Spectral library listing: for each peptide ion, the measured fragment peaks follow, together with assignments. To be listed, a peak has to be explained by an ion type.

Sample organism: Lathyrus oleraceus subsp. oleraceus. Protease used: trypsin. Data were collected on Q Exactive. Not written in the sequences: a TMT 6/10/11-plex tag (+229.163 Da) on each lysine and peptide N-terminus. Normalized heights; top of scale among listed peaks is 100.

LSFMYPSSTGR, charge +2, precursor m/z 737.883
112.088|7 [imm. R-NH3], 120.081|7 [imm. F], 136.076|20 [imm. Y], 175.119|18 [y1]
215.114|8 [y2-NH3], 230.170|100 [tag ion], 232.140|6 [y2], 315.177|10 [y3-H2O]
315.259|26 [a1], 316.162|4 [y3-NH3], 343.254|23 [b1], 366.148|6 [internal SFM]
373.172|4 [internal PSST], 402.292|5 [a2], 412.276|5 [b2-H2O], 430.287|22 [b2]
549.360|14 [a3], 559.345|6 [b3-H2O], 577.355|35 [b3], 587.279|19 [y6-NH3]
604.304|23 [y6], 680.401|12 [a4], 708.396|52 [b4], 750.343|4 [y7-NH3]
767.368|9 [y7], 843.462|13 [a5], 871.456|20 [b5], 898.410|5 [y8]
1045.469|6 [y9], 1132.510|25 [y10], 1474.760|41 [parent]
Certainty: very high, 99%

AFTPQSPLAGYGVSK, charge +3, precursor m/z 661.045
136.076|22 [imm. Y], 157.097|3 [internal GV], 183.149|26 [internal PL-CO], 185.092|5 [internal SP]
193.097|7 [internal GY-CO], 211.144|15 [internal PL], 221.092|5 [internal GY], 226.119|12 [internal PQ]
230.170|36 [tag ion], 273.212|7 [a1], 278.114|6 [internal GYG], 282.181|7 [internal PLA]
295.140|13 [internal PQS-H2O], 298.176|4 [internal SPL], 301.207|17 [b1], 313.150|5 [internal PQS]
339.202|4 [internal PLAG], 376.276|26 [y1], 420.281|7 [a2], 448.276|35 [b2]
463.308|65 [y2], 521.329|12 [a3], 531.314|14 [b3-H2O], 549.323|100 [b3]
562.376|16 [y3], 619.398|49 [y4], 628.364|4 [b4-H2O], 646.376|3 [b4]
746.440|11 [a5], 756.425|4 [b5-H2O], 774.434|39 [b5], 782.461|10 [y5]
833.472|13 [a6], 839.482|25 [y6], 843.456|61 [b6-H2O], 861.467|47 [b6]
910.519|14 [y7], 940.510|14 [b7-H2O], 958.522|4 [b7], 1023.603|3 [y8]
1043.613|2 [a8], 1071.603|6 [b8], 1120.656|3 [y9], 1142.643|2 [b9]
1199.664|2 [b10]
Certainty: very high, 99%

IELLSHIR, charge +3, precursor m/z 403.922
110.071|16 [imm. H], 158.092|3 [y1-NH3], 175.119|18 [y1], 197.103|3 [internal SH-CO]
207.088|4 [internal SH-H2O], 213.135|6 [y3++], 223.155|5 [internal HI-CO], 225.098|26 [internal SH]
230.170|34 [tag ion], 251.150|4 [internal HI], 256.651|2 [y4++], 271.176|4 [y2-NH3]
288.203|15 [y2], 315.259|18 [a1], 320.171|2 [internal LSH-H2O], 338.182|8 [internal LSH]
343.254|33 [b1], 408.235|3 [y3-NH3], 425.262|9 [y3], 444.302|20 [a2]
472.297|100 [b2], 494.286|3 [y4-H2O], 495.267|4 [y4-NH3], 512.294|34 [y4]
557.386|15 [a3], 585.381|23 [b3], 625.379|7 [y5], 698.465|2 [b4]
Certainty: very high, 99%

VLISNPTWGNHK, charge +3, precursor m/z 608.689
110.072|40 [imm. H], 159.092|86 [imm. W], 171.113|11 [internal PT-CO], 181.097|4 [internal PT-H2O]
199.108|4 [internal PT], 202.083|5 [internal SN], 230.170|100 [tag ion], 301.244|16 [a1]
315.166|6 [internal ISN], 329.239|33 [b1], 334.189|4 [y4-NH3++], 376.276|48 [y1]
414.329|5 [a2], 427.231|4 [y5-NH3++], 442.323|70 [b2], 513.336|42 [y2]
527.412|8 [a3], 555.407|48 [b3], 624.428|25 [b4-H2O], 627.377|8 [y3]
642.439|37 [b4], 684.400|34 [y4], 728.487|11 [a5], 738.470|17 [b5-H2O]
756.483|52 [b5], 870.480|11 [y5]
Certainty: very high, 99%